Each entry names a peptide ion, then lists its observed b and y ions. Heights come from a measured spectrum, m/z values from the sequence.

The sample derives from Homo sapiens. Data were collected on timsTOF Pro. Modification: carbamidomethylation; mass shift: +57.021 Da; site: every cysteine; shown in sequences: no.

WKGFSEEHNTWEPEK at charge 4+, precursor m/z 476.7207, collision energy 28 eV
[276.155,669] y2
[315.182,912] b2
[373.208,824] y3
[395.193,795] y6++
[502.251,873] y4
[519.271,999] b4
[585.265,524] y9++
[688.330,466] y5
[864.389,562] b7
[1216.538,369] b10

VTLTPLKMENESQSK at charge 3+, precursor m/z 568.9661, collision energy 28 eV
[362.203,277] y3
[415.255,402] b4
[449.235,67] y4
[540.753,304] y9++
[578.278,388] y5
[597.295,277] y10++
[625.392,290] b6
[645.822,999] y11++
[692.321,159] y6
[696.345,219] y12++
[752.887,412] y13++
[779.893,199] b14++
[803.411,233] y14++
[821.364,246] y7
[952.404,125] y8
[1013.570,101] b9
[1080.499,108] y9
[1193.583,152] y10
[1290.636,277] y11

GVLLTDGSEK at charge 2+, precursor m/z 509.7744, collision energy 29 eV
[270.181,230] b3
[420.209,510] y4
[535.236,454] y5
[636.284,999] y6
[749.368,705] y7
[862.452,615] y8

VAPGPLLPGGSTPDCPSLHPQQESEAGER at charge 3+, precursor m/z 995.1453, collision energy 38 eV
[648.408,425] b7
[745.461,969] b8
[802.482,447] b9
[862.886,999] y15++
[968.926,753] y17++
[1130.507,276] y10
[1168.514,656] y22++
[1330.125,619] y25++

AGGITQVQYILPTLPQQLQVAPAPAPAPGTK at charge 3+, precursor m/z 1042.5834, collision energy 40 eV
[305.182,111] y3
[400.219,439] b5
[402.235,328] y4
[453.756,308] y10++
[489.274,313] y11++
[528.278,383] b6
[570.325,439] y6
[602.838,404] y13++
[627.346,45] b7
[641.362,343] y7
[723.409,717] y15++
[738.414,484] y8
[755.405,328] b8
[809.452,267] y9
[835.965,479] y17++
[906.504,999] y10
[918.468,434] b9
[977.541,424] y11
[991.557,500] y20++
[1031.552,429] b10
[1048.099,414] y21++
[1076.610,303] y12
[1144.636,560] b11
[1204.668,50] y13
[1317.753,121] y14
[1363.766,96] y26++
[1455.821,96] b14

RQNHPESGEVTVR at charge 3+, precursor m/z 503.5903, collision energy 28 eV
[399.210,797] b3
[487.251,999] y9++
[536.269,949] b4
[603.346,717] y5
[618.292,928] b11++
[660.367,585] y6
[747.400,596] y7
[876.442,535] y8
[973.495,919] y9

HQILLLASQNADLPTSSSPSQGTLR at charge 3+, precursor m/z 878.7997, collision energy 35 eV
[266.125,304] b2
[288.203,440] y2
[359.734,144] b6++
[379.209,345] b3
[379.711,477] y7++
[389.251,621] y3
[395.253,399] b7++
[446.272,382] y4
[492.293,390] b4
[502.798,378] b9++
[510.259,337] y10++
[559.819,358] b10++
[574.331,292] y5
[595.338,629] b11++
[605.377,744] b5
[609.310,999] y12++
[652.852,896] b12++
[661.363,210] y6
[665.852,423] y13++
[709.394,386] b13++
[718.461,966] b6
[758.416,485] y7
[789.498,308] b7
[815.905,341] y16++
[845.448,317] y8
[876.530,201] b8
[895.476,325] b17++
[923.451,465] y18++
[932.480,222] y9
[938.992,259] b18++
[1004.589,90] b9
[1019.512,230] y10
[1118.632,226] b10
[1120.559,78] y11
[1189.669,41] b11
[1217.612,238] y12
[1304.696,312] b12
[1417.780,152] b13

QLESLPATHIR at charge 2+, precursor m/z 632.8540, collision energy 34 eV
[425.262,730] y3
[526.310,672] y4
[694.399,999] y6
[894.516,378] y8
[1023.558,403] y9
[1136.642,520] y10

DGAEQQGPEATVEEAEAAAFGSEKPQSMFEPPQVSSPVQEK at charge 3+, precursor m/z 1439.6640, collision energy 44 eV
[501.194,325] b5
[503.282,999] y4
[598.320,390] y11++
[600.335,552] y5
[629.253,495] b6
[686.274,171] b7
[774.399,552] y7
[983.406,398] b10
[1098.579,341] y10
[1158.562,512] y21++
[1267.615,260] y23++

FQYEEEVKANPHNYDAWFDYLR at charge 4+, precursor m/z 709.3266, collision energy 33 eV
[276.134,428] b2
[451.266,999] y3
[566.293,489] y4
[568.240,247] b4
[697.283,384] b5
[713.362,505] y5
[750.339,280] y11++
[798.865,549] y12++
[891.405,351] y14++
[899.441,357] y6
[925.394,49] b7
[932.910,577] b15++
[955.453,258] y15++
[968.429,225] b16++
[970.478,401] y7
[1085.505,263] y8
[1134.029,263] y18++
[1198.551,121] y19++
[1248.568,296] y9

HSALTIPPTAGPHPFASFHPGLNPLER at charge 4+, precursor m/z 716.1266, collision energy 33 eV
[514.298,443] y4
[623.351,525] b6
[791.412,999] y14++
[798.447,350] y7
[895.500,711] y8
[915.470,773] b18++
[918.504,783] b9
[1071.548,690] y20++
[1283.682,103] y24++

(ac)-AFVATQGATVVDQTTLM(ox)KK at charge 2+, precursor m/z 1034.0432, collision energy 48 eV
[261.123,942] b2
[360.192,534] b3
[431.229,534] b4
[660.335,488] b6
[717.357,829] b7
[737.423,522] y6
[980.508,420] y8
[1079.577,261] y9
[1178.645,999] y10
[1279.693,216] y11
[1407.751,670] y13

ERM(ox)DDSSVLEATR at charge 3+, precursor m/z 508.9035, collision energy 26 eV
[347.204,446] y3
[388.219,490] y7++
[433.186,441] b3
[476.246,999] y4
[548.213,174] b4
[589.330,682] y5
[663.240,40] b5
[688.399,152] y6
[698.330,281] y12++
[750.272,196] b6
[775.431,245] y7
[837.304,392] b7
[936.373,562] b8
[1049.457,152] b9